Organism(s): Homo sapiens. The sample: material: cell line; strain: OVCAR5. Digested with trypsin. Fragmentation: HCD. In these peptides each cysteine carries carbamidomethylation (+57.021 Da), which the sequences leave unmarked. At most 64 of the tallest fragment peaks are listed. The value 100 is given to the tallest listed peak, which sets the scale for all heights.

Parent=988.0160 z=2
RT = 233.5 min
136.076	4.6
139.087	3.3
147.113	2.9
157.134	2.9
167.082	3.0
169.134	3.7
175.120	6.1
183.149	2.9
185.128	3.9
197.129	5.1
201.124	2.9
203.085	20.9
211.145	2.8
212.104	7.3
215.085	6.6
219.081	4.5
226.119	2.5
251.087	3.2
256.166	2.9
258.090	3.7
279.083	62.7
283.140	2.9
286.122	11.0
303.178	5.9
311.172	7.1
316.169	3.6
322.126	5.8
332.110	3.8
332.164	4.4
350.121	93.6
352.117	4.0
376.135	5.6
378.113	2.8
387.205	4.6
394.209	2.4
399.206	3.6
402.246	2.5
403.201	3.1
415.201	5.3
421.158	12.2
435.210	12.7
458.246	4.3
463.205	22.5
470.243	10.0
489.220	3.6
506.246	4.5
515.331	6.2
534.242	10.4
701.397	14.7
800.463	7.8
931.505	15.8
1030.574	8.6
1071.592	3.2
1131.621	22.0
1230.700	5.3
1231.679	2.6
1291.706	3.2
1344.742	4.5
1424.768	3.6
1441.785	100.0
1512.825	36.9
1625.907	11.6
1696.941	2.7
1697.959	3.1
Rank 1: M(ox)MAIAPNVTVMVGELVGAR (55%); or MM(ox)AIAPNVTVMVGELVGAR (40%)
Too few site-determining ions to place the modification firmly.
Organism: Homo sapiens; Precursor neutral mass: 1974.017 Da
Fragment annotation, assuming the first: 157.134: int(AI-CO); 175.120: y1; 185.128: int(AI); 201.124: int(VT); 203.085: int(MA); 212.104: int(PN); 215.085: b2-CH4SO; 251.087: a2; 256.166: int(AIA); 279.083: b2; 283.140: int(APN); 286.122: b3-CH4SO; 303.178: y3; 311.172: int(PNV); 316.169: int(MAI); 322.126: a3; 332.110: b3-H2O; 332.164: int(TVM); 350.121: b3; 387.205: int(MAIA); 399.206: b4-CH4SO; 402.246: y4; 435.210: a4; 463.205: b4; 470.243: b5-CH4SO; 506.246: a5; 515.331: y5; 534.242: b5; 701.397: y7; 800.463: y8; 931.505: y9; 1030.574: y10; 1131.621: y11; 1230.700: y12; 1344.742: y13; 1424.768: y14-NH3; 1441.785: y14; 1512.825: y15; 1625.907: y16; 1696.941: y17; 1697.959: y17 M+1